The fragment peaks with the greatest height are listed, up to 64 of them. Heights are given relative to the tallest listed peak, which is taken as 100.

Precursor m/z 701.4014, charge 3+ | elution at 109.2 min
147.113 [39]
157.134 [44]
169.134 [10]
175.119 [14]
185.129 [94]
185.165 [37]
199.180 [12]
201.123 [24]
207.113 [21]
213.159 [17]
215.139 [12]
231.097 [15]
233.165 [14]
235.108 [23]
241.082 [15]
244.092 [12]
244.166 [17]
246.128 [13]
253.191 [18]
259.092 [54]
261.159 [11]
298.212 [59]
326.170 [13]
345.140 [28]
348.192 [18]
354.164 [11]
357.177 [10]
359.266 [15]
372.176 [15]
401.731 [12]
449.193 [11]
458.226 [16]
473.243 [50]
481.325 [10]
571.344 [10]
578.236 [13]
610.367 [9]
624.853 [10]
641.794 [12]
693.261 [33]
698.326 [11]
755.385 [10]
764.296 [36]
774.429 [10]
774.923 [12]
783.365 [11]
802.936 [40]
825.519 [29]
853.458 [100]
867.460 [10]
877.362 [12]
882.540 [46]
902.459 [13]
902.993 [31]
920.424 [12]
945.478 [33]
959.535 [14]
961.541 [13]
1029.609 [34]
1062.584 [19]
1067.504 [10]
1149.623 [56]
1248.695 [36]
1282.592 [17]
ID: LALVTGGEIVSTFSRPDLVK, almost certain
Chemical formula: C95H160N24O29
Theoretical neutral mass: 2101.1783 Da
Error: +1.9 ppm
Share of listed intensity explained: 44%
Bond coverage: 12 of 19
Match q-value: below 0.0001
From protein: T-complex protein 1 subunit beta (NEMVEDRAFT_v1g124119, A7SMT4)
Taxon: Nematostella vectensis
Measured neutral mass: 2101.182 Da
Order taken from the database: L1-A2, G7-I9, F13-R15, P16-D17, L18-V19
Peak annotations:
| m/z | ion |
|---|---|
| 853.46 | y16++ |
| 185.13 | b2 |
| 298.21 | b3 |
| 1149.62 | y10 |
| 157.13 | a2 |
| 802.94 | y15++ |
| 147.11 | y1 |
| 1248.70 | y11 |
| 902.99 | y17++ |
| 345.14 | int(TGGE) |
| 1062.58 | y9 |
| 359.27 | y3 |
| 959.54 | y18++ |
| 961.54 | y8 |
| 326.17 | int(PDL) |
| 244.09 | int(GGE) |
| 774.43 | y14++ |
| 624.85 | y11++ |
| 571.34 | y5 |
| 357.18 | int(GGEI) |

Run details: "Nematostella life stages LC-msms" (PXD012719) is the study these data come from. The material is from Nematostella vectensis. Peptides were produced with trypsin as the protease. Data were collected with HCD fragmentation on Q Exactive.